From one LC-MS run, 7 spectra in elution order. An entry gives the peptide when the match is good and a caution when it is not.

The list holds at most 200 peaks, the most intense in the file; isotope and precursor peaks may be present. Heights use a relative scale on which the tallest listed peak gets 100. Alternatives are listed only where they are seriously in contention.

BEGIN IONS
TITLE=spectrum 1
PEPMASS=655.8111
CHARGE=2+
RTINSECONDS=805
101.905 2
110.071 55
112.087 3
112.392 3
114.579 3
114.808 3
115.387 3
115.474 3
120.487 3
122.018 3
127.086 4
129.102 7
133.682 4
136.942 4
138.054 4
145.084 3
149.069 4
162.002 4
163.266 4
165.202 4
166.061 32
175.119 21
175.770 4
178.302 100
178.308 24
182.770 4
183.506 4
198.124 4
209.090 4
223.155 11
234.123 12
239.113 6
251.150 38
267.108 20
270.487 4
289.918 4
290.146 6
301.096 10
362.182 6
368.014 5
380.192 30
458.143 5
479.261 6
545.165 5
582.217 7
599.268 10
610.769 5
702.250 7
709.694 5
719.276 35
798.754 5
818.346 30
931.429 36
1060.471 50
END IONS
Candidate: IHEIVHM(+31.99)EDR
Confidence: fairly high, 90%
Monoisotopic mass: 1309.6085 Da
Intensity explained: 58%
Backbone bonds with an ion: 8 of 9
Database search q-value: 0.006
Peak annotations:
Imm-H: 110.07
y8: 1060.47
b2: 251.15
y7: 931.43
y5: 719.28
b3: 380.19
y6: 818.35
y1: 175.12
int(HE): 267.11
a2: 223.16
int(HM(+31.99)): 301.10
y9(2+): 599.27
y5-NH3: 702.25
y4: 582.22
int(HE-CO): 239.11
b3-H2O: 362.18
int(HEIV): 479.26
y2: 290.15
int(HM(+31.99)ED): 545.17
Imm-R-NH3: 112.09

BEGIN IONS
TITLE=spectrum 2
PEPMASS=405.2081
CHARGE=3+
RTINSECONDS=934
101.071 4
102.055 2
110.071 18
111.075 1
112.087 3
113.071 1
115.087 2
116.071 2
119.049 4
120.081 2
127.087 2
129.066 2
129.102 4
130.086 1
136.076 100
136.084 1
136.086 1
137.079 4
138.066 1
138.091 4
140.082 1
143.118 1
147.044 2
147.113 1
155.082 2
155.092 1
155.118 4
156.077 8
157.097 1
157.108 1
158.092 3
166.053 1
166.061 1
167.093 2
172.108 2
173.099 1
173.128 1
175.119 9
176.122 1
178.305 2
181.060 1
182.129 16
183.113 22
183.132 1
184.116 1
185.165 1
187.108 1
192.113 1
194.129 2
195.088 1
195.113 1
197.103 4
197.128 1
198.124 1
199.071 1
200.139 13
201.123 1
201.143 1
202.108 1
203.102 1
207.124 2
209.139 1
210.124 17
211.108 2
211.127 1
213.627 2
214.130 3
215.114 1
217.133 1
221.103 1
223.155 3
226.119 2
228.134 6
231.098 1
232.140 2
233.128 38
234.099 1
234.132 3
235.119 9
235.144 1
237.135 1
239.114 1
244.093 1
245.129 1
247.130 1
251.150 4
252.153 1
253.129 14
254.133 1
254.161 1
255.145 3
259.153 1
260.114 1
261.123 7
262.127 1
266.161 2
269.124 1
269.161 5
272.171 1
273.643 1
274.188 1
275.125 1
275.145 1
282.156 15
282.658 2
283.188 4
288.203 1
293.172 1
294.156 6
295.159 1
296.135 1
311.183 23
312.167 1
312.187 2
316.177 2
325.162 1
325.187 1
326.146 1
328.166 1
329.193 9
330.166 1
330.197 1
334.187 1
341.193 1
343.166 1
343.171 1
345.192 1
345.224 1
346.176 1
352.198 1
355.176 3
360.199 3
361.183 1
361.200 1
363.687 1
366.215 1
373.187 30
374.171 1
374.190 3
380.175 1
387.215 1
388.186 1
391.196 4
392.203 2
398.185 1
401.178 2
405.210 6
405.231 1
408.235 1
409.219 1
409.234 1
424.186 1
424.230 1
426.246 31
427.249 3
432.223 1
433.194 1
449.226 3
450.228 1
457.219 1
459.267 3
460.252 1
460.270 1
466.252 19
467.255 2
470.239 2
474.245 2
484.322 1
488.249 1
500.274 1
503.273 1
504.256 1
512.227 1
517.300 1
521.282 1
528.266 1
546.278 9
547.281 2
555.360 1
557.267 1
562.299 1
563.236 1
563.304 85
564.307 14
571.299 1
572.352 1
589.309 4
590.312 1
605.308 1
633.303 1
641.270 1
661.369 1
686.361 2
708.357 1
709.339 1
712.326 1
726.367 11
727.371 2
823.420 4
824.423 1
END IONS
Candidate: QVYPYPGRPH
Confidence: high, 99%
Monoisotopic mass: 1212.6040 Da
Intensity explained: 67%
Backbone bonds with an ion: 7 of 9
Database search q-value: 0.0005
Peak annotations:
Imm-Y: 136.08
y5: 563.30
int(YP-CO): 233.13
b3-H2O: 373.19
int(PGR): 311.18
y4: 466.25
Imm-H: 110.07
b2-H2O: 210.12
y5(2+): 282.16
y5 M+1: 564.31
y2: 253.13
a2: 200.14
y6: 726.37
y2-H2O: 235.12
y5-NH3: 546.28
y1: 156.08
int(YP): 261.12
b2: 228.13
precursor(3+): 405.21
Imm-Y M+1: 137.08
y7: 823.42
a1: 101.07
b3: 391.20
int(GR): 214.13
b3-H2O M+1: 374.19
Imm-R-NH3: 112.09
y4-NH3: 449.23
int(YP-CO) M+1: 234.13
y6-NH3(2+): 355.18
int(YPGR): 474.25
b4-H2O: 470.24
y4 M+1: 467.26
y6 M+1: 727.37
b2-NH3: 211.11
int(PG): 155.08
y5(2+) M+1: 282.66
b3 M+1: 392.20
int(PG-CO): 127.09
y5-NH3 M+1: 547.28
int(PGR) M+1: 312.19
int(PGRP): 408.24
int(PYPGR): 571.30
y6(2+): 363.69
b3-NH3: 374.17
y7 M+1: 824.42
Imm-H M+1: 111.08
b4: 488.25
y5-NH3(2+): 273.64
int(RP): 254.16
y6-NH3: 709.34
y1-H2O: 138.07
b2-H2O M+1: 211.13
b5-H2O: 633.30
y2 M+1: 254.13
y7(3+): 275.15
int(YP) M+1: 262.13
a2 M+1: 201.14
int(YPY): 424.19
y4-NH3 M+1: 450.23
a4: 460.25

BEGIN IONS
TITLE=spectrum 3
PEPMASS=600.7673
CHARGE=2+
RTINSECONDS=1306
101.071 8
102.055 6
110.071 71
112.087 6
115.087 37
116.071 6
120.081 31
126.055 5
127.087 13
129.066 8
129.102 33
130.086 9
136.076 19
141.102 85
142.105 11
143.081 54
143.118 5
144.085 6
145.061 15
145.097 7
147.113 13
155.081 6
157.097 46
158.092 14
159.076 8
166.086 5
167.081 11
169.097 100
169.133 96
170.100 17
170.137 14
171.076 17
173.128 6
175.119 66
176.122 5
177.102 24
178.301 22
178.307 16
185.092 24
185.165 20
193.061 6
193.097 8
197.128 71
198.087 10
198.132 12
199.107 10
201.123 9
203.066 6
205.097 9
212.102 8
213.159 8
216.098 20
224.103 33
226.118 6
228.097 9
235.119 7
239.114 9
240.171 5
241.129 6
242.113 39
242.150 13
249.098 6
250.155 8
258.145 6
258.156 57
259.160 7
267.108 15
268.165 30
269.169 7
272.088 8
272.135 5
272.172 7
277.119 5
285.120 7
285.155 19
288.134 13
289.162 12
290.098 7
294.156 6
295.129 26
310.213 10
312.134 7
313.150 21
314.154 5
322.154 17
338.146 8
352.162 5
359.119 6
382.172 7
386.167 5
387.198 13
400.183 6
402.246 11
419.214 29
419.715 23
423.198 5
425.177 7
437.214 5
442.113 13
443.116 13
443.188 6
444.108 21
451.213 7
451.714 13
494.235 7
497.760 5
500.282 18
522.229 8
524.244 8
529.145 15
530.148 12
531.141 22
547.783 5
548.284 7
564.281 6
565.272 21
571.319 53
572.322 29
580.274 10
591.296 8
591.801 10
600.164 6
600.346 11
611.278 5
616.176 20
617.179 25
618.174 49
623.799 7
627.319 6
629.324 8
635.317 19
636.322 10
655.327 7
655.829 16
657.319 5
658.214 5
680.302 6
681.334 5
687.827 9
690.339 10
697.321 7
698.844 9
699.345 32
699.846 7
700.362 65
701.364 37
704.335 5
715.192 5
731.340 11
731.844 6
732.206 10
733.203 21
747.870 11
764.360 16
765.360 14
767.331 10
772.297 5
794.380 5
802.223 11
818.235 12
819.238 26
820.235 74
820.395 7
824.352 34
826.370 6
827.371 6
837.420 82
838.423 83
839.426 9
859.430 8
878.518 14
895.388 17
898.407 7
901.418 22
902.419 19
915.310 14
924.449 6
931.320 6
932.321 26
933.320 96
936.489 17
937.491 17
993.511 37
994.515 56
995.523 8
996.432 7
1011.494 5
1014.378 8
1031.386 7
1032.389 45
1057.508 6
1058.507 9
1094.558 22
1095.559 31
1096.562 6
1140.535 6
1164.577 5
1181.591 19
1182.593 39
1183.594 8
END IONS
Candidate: GFTAGSDFENR
Confidence: fairly high, 90%
Monoisotopic mass: 1199.5207 Da
Intensity explained: 8%
Backbone bonds with an ion: 8 of 10
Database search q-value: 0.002
Taxon: Scylla paramamosain
Peak annotations:
y1: 175.12
y7: 824.35
Imm-F: 120.08
a2: 177.10
y4: 565.27
y8: 895.39
y1-NH3: 158.09
b3-H2O: 288.13
y2: 289.16
y6: 767.33
b2: 205.10
y9: 996.43
Imm-E: 102.06
Imm-R-NH3: 112.09
y5: 680.30
y1 M+1: 176.12
y2-NH3: 272.14

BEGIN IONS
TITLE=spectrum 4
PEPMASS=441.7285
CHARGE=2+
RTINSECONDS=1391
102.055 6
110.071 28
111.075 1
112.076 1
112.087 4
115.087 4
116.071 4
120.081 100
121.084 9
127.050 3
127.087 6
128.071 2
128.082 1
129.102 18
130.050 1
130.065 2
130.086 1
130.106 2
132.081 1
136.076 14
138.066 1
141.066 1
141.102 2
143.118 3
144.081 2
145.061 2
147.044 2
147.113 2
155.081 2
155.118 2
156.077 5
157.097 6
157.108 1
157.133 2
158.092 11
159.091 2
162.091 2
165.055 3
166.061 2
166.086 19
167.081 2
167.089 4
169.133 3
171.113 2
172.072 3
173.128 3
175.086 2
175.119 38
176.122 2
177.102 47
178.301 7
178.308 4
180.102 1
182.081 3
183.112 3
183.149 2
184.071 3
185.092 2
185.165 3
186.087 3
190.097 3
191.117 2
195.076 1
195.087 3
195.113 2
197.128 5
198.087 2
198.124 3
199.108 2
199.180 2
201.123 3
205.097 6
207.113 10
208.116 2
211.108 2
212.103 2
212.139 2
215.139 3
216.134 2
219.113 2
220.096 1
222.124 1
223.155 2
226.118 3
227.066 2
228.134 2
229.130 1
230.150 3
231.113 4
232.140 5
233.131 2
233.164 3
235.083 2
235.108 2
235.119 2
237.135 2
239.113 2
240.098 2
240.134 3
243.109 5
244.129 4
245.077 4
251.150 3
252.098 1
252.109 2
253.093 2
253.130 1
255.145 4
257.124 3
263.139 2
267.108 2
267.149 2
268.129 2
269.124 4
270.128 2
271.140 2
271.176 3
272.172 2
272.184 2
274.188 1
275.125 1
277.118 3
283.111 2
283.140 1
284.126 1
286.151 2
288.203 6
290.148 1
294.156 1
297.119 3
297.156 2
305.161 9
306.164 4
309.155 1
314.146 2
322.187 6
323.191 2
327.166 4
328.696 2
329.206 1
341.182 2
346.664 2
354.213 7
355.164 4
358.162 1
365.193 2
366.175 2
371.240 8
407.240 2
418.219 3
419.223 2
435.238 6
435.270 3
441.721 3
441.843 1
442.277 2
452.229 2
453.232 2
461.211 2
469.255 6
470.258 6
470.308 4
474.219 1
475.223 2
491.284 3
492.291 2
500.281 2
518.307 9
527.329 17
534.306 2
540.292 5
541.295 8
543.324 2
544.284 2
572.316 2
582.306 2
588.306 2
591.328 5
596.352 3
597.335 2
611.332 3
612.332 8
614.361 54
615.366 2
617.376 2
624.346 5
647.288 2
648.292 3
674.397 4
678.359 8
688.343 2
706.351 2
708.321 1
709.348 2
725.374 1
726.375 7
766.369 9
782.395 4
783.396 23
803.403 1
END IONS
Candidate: GFSGVM(+15.99)LR
Confidence: low, 60%
Lower-ranked matches: something unlisted - low, 40%
Peak annotations:
Imm-F: 120.08
y6-CH4SO: 614.36
a2: 177.10
y1: 175.12
y5-CH4SO: 527.33
y1-NH3: 158.09
Imm-F M+1: 121.08
y3-CH4SO: 371.24
y6: 678.36
y2: 288.20
b2: 205.10
y3: 435.24
y5: 591.33
y4-CH4SO: 470.31
int(SGV): 244.13
Imm-R-NH3: 112.09
y2-NH3: 271.18
int(SGV-H2O): 226.12
y6-CH4SO M+1: 615.37
y1 M+1: 176.12
y4: 534.31
y1-H2O: 157.11

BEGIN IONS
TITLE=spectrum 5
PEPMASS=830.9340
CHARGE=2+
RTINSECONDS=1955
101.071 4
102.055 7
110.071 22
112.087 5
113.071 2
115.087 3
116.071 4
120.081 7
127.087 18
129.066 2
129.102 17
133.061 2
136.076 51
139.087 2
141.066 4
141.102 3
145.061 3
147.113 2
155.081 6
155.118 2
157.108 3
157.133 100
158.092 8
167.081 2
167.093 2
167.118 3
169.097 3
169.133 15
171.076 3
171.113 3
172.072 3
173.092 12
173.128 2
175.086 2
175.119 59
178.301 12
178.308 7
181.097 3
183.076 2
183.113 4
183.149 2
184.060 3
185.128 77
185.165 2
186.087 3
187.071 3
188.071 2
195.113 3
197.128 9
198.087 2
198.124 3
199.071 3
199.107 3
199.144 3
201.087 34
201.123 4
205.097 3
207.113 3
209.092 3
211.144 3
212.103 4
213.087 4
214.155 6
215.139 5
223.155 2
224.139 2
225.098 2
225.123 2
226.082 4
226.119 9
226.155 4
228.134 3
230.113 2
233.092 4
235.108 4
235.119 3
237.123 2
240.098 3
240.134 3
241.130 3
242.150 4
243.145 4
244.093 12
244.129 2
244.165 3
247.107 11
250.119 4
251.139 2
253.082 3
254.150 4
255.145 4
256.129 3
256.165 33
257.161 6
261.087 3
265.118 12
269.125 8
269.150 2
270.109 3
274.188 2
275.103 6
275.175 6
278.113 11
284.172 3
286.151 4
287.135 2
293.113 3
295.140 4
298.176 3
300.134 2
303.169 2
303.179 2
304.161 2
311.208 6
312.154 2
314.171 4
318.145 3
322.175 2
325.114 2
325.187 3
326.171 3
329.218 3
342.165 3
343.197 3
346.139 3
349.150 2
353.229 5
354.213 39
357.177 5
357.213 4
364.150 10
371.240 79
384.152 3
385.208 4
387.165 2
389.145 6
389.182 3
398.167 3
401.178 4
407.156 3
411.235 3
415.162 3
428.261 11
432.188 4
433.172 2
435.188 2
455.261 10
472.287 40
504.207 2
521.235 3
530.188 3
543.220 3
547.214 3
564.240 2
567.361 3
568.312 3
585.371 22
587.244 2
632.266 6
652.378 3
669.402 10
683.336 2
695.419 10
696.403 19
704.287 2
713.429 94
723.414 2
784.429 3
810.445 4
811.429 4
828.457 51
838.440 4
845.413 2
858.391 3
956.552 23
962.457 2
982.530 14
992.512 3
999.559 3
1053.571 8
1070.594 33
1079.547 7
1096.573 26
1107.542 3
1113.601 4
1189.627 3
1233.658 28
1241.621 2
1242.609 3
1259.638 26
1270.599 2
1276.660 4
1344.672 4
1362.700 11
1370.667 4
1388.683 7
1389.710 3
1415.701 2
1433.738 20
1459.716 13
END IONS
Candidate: AIAEYNK(+43.01)DQLTPVR
Confidence: fairly high, 85%
Lower-ranked matches: something unlisted - very low, 15%
Monoisotopic mass: 1659.8580 Da
Intensity explained: 64%
Backbone bonds with an ion: 12 of 13
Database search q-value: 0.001
Taxon: Scylla paramamosain
Peak annotations:
a2: 157.13
y6: 713.43
y3: 371.24
b2: 185.13
y1: 175.12
Imm-Y: 136.08
y7: 828.46
y4: 472.29
y3-NH3: 354.21
int(AE): 201.09
b3: 256.17
y10-NH3: 1259.64
y9-NH3: 1096.57
y5: 585.37
y6-NH3: 696.40
int(PV-CO): 169.13
y8-NH3: 982.53
y12-NH3: 1459.72
int(AE-CO): 173.09
int(EY-CO): 265.12
int(DQ): 244.09
int(YN): 278.11
y6-H2O: 695.42
int(AEY): 364.15
y4-NH3: 455.26
int(PV): 197.13
y1-NH3: 158.09
y11-NH3: 1388.68
Imm-E: 102.06
int(EY-H2O): 275.10
y2-NH3: 257.16
int(QL-CO): 214.16
int(EYN-H2O): 389.15
int(DQL): 357.18
y3-H2O: 353.23
Imm-R-NH3: 112.09
int(LT): 215.14
y7-NH3: 811.43
y10: 1276.66
a4: 357.21
y7-H2O: 810.45
Imm-Q: 101.07
y9: 1113.60
int(IAE): 314.17
b4: 385.21
int(YN-CO): 250.12
int(NK(+43.01)D): 401.18
int(NK(+43.01)): 286.15
int(QL): 242.15
b12-NH3: 1370.67
int(QLT): 343.20
int(EY): 293.11
int(TP-CO): 171.11
int(TP-H2O): 181.10
int(AEY-H2O): 346.14
int(TP): 199.11
int(QLT-H2O): 325.19
y1-H2O: 157.11
b2-H2O: 167.12
int(TPV): 298.18
y8: 999.56
y5-H2O: 567.36
int(EYN): 407.16
int(YNK(+43.01)D): 564.24
y2: 274.19
int(K(+43.01)D): 287.14
int(AE-H2O): 183.08

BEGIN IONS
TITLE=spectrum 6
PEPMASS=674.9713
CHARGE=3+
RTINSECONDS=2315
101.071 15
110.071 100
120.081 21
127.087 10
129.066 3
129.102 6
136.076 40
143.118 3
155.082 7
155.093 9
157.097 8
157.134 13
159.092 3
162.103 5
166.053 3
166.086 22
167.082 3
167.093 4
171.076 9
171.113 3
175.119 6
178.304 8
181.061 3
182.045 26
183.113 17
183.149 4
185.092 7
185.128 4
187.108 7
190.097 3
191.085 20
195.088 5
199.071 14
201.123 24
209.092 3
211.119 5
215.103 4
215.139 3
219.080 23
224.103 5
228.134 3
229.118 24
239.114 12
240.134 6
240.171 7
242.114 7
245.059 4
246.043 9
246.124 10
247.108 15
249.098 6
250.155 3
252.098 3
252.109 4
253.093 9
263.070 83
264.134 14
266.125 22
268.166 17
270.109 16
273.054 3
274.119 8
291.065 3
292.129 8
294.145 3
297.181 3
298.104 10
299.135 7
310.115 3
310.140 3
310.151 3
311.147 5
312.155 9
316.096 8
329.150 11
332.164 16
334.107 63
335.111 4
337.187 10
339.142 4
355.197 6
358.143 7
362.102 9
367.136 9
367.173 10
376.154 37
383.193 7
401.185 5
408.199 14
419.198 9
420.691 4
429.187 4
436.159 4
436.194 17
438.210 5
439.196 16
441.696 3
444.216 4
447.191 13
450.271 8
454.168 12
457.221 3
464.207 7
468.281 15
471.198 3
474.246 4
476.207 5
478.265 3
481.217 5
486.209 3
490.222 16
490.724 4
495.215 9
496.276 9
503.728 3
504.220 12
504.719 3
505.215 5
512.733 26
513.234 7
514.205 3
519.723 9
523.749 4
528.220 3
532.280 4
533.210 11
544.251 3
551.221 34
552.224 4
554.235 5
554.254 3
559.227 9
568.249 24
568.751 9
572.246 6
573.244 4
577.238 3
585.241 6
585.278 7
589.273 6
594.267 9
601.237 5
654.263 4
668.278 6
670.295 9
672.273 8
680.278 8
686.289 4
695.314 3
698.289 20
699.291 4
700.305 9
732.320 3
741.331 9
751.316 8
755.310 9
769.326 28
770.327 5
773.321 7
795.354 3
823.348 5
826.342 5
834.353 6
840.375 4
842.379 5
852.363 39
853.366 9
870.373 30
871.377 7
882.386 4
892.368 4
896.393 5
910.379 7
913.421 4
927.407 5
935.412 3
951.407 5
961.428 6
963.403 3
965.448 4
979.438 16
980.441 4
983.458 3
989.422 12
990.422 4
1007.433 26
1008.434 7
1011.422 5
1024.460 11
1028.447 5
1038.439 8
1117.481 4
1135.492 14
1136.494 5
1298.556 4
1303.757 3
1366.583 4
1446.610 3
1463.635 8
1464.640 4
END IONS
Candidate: LDM(+15.99)ALPSGGHDFATHQYF
Confidence: fairly high, 85%
Lower-ranked matches: something unlisted - very low, 15%
Monoisotopic mass: 2021.8942 Da
Intensity explained: 33%
Backbone bonds with an ion: 11 of 17
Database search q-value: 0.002
Taxon: Scylla paramamosain
Peak annotations:
Imm-H: 110.07
int(DM(+15.99)A): 334.11
Imm-Y: 136.08
b3: 376.15
int(PSGGHD): 551.22
b2: 229.12
a2: 201.12
y1: 166.09
Imm-F: 120.08
int(PSGGH): 436.19
int(M(+15.99)AL): 332.16
y3-H2O: 439.20
Imm-Q: 101.07
b4: 447.19
y2: 329.15
int(THQ): 367.17
y4: 594.27
b3-CH4SO: 312.16
int(GGHD): 367.14
b5-CH4SO: 496.28
a4: 419.20
y13: 1463.64
b3-H2O: 358.14
b4-CH4SO: 383.19
int(PSG): 242.11
int(PSGG): 299.14
int(LPSG): 355.20
int(ATHQ): 438.21
y7-NH3: 896.39
y8-NH3: 1011.42
int(PSG-H2O): 224.10
y8: 1028.45
y7: 913.42
int(GGH): 252.11
int(HQY): 429.19
int(SGGH): 339.14
int(PSGGHD) M+1: 552.22
y12: 1366.58
int(DM(+15.99)A) M+1: 335.11
y13 M+1: 1464.64
int(GHD): 310.12
y5: 695.31
y13(2+): 732.32
y4-NH3: 577.24
int(ATH): 310.15
int(HDFA): 471.20
y13-NH3: 1446.61
int(FATH): 457.22

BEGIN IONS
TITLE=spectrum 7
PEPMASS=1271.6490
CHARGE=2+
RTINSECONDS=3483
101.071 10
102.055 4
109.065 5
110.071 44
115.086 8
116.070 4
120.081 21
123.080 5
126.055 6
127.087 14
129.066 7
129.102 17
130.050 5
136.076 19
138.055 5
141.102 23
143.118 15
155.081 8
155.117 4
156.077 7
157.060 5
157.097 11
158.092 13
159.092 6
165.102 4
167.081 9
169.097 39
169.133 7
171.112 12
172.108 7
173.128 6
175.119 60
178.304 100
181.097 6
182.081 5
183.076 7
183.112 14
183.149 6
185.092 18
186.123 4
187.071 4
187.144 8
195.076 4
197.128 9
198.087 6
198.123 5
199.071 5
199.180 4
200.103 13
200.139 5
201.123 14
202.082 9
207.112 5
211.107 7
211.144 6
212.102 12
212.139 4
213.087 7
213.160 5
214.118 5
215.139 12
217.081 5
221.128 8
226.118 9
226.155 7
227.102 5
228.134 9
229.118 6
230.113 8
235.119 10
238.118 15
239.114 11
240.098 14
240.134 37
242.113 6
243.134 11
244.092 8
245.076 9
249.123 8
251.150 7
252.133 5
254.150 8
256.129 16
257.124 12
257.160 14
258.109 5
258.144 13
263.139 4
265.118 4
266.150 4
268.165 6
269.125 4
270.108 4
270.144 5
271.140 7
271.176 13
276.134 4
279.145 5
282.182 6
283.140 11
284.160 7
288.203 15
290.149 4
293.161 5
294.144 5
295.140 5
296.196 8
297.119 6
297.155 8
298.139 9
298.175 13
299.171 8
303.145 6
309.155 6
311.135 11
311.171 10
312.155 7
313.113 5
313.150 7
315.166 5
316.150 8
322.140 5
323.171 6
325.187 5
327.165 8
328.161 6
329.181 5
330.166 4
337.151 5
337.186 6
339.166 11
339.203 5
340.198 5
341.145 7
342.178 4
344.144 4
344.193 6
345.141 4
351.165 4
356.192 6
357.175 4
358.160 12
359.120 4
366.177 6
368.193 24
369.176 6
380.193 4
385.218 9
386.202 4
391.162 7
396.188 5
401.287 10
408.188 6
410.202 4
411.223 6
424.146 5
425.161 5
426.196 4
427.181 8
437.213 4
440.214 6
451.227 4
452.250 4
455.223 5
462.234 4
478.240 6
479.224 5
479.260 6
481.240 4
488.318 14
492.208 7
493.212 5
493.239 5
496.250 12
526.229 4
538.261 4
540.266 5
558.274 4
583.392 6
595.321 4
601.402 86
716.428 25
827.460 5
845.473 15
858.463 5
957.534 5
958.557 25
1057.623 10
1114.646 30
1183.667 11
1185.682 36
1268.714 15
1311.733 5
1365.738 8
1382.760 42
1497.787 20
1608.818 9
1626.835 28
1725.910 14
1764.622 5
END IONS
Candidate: GLSPAAQQVEDNM(+15.99)AGVLEDLSIIR
Confidence: high, 98%
Monoisotopic mass: 2541.2745 Da
Intensity explained: 38%
Backbone bonds with an ion: 13 of 23
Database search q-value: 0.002
Peak annotations:
y5: 601.40
y1: 175.12
y13-CH4SO: 1382.76
b3-H2O: 240.13
y11: 1185.68
y10: 1114.65
y15-CH4SO: 1626.84
y6: 716.43
y8: 958.56
int(PAAQ): 368.19
y14-CH4SO: 1497.79
int(SPA): 256.13
y2: 288.20
int(SPA-H2O): 238.12
y7: 845.47
y12-CH4SO: 1268.71
a2: 143.12
y16-CH4SO: 1725.91
y4: 488.32
y2-NH3: 271.18
int(LSP): 298.18
y1-NH3: 158.09
b3: 258.14
int(PAAQQ): 496.25
b2: 171.11
int(LED): 358.16
int(QVE-H2O): 339.17
Imm-Q: 101.07
y9: 1057.62
y3: 401.29
int(AGV): 228.13
int(DLS-H2O): 298.14
int(DLS): 316.15
int(SPAA): 327.17
int(AAQ): 271.14
b4-H2O: 337.19
y5-H2O: 583.39
int(AQQ): 328.16
int(QQV): 356.19
b6-H2O: 479.26
y7-H2O: 827.46
int(QVE): 357.18
int(VED): 344.14
int(PAAQQV): 595.32
Imm-E: 102.06
int(EDN): 359.12

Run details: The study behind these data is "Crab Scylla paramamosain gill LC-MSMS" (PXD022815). Material from Scylla paramamosain was analysed. Gill proteins extracted with 8 M urea and sonication, cleaned up, separated by SDS-PAGE in five fractions, in-gel trypsin digestion, fractions pooled; C18 nanoLC with 194 min gradient on Orbitrap Fusion Lumos, DDA HCD; MaxQuant LFQ. Enzyme used for proteolysis: trypsin. The peptide ions were fragmented by HCD; the mass spectrometer was Orbitrap Fusion Lumos.